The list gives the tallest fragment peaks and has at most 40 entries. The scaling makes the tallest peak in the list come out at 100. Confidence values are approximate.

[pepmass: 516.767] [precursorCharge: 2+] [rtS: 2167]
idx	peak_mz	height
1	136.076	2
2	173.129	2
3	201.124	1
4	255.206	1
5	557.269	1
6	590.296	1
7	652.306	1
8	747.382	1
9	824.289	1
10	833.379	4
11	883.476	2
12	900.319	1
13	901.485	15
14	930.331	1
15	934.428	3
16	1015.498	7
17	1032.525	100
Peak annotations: 747.38 y(7), 557.27 b(5), 883.48 b(8), 1032.53 precursor
Plausible peptides:
1) REAAEGLRM 0.90
Modifications: none | Chemical formula: C41H73N15O14S | Monoisotopic mass: 1031.5182 Da | Matched intensity: 72% | Bonds covered: 3 of 8 | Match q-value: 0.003 | Protein match: Talin-1 (TLN1, Q9Y490) | Observed mass: 1031.519 Da | Order not fixed by the main ion series: R1-E2, A3-E5, G6-R8

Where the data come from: Origin (species): Homo sapiens. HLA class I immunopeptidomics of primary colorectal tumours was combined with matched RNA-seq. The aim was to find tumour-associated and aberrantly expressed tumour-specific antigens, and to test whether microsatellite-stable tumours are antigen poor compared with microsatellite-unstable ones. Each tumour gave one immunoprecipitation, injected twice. The analysis was done without digesting the sample with a protease. Data were collected on Orbitrap Ascend.